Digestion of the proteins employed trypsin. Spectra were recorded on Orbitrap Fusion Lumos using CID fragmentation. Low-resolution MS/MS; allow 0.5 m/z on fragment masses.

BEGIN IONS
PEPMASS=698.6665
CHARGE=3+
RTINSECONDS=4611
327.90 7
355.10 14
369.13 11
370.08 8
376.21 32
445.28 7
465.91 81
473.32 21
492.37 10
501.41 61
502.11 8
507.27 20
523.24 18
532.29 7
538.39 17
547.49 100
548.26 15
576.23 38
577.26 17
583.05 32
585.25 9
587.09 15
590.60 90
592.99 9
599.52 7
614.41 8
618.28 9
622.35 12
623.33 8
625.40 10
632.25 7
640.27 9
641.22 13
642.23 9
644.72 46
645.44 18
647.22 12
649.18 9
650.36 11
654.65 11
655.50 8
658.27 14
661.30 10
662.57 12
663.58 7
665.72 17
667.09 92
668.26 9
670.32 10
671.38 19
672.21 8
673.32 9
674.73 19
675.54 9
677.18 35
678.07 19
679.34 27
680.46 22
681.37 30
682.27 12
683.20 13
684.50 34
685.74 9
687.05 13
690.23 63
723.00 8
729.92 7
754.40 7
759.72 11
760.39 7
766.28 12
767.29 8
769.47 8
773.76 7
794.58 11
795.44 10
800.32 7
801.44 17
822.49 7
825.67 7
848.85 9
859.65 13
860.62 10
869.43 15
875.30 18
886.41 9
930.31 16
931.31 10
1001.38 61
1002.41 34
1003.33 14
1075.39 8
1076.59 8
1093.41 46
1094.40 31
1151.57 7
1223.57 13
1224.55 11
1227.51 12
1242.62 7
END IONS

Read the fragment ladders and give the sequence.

Neutral mass 2092.978 Da (precursor m/z 698.6665, 3+).

y series (read from the C-terminus; start 19.018, water plus a proton):
y1 376.21: +357.19 = K(+229.16)
y2 507.27: +131.06 = M
y3 622.35: +115.08 = D
y4 679.34: +56.99 = G
y5 766.28: +86.94 = S
y? 1093.41: +327.13 = residues not identified by this step
Spacing between the final y ion and MH+: 1000.57 = residues not identified by this step

Reading the b ions from the N-terminus, with a proton (1.007) as the start:
b2 445.28: +444.27 = a gap (could be N + T, or Q + S, after taking off the terminal +229.16, in either order)
b3 576.23: +130.95 = M
b4 673.32: +97.09 = P
b5 801.44: +128.12 = Q
b6 930.31: +128.87 = E
b7 1001.38: +71.07 = A

Putting the steps together: (444.27 Da)MPQEA(327.13 Da)SGDMK[TMT6plex]. This is not a full sequence.

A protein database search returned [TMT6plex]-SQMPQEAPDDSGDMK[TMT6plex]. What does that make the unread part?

444.27: [TMT6plex]-SQ, 444.254 by calculation
327.13: PDD, 327.107 by calculation
Its calculated mass is 2092.981 Da, and the precursor gives 2092.978.

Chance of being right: 0.99
Fragment annotation:
y1	376.21
b2	445.28
b7-H2O++	492.37
b7++	501.41
y2	507.27
y8++	547.49
b3	576.23
b3 isotope	577.26
y9++	583.05
y3	622.35
y10++	647.22
y4-H2O	661.30
b4	673.32
y4	679.34
y12++	759.72
y5	766.28
b13++	794.58
b5	801.44
b6	930.31
b6 isotope	931.31
b7	1001.38
b7 isotope	1002.41
y8-H2O	1075.39
y8	1093.41
y8 isotope	1094.40